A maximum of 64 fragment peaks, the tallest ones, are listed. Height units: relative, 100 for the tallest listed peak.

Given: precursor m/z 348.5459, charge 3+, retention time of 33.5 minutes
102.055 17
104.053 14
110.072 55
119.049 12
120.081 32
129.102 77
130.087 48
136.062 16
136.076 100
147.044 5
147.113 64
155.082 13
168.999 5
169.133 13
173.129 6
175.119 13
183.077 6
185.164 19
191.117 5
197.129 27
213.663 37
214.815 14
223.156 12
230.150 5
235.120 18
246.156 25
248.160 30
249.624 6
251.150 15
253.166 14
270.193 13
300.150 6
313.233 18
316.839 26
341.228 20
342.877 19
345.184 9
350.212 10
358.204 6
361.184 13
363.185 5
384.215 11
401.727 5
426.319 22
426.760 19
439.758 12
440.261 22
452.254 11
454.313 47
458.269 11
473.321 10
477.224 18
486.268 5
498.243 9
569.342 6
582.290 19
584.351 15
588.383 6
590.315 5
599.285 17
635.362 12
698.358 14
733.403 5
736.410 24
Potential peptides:
- IRAILNDTK (prob. 0.99)
PTMs: none
Elemental formula: C45H82N14O14
Theoretical neutral mass: 1042.6135 Da
Error: +2.3 ppm
Bond coverage: 7 of 8
Organism: Mus musculus
Assigned peaks: y1-H2O 129.102, y1-NH3 130.087, y1 147.113, y2-H2O 230.150, y2 248.160, b2-NH3 253.166, b2 270.193, a3 313.233, b3 341.228, y3 363.185, a4 426.319, b8-H2O²⁺ 440.261, b4 454.313, y4 477.224, y5 590.315

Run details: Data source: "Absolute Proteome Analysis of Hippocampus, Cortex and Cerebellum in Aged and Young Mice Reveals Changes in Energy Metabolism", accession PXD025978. The sample was sourced from Mus musculus. Sample details: strain: C57BL/10J; extract: SDS lysate, MED FASP LysC and trypsin digest. Cleavage enzyme: trypsin. Instrument: Q Exactive HF; fragmentation: HCD.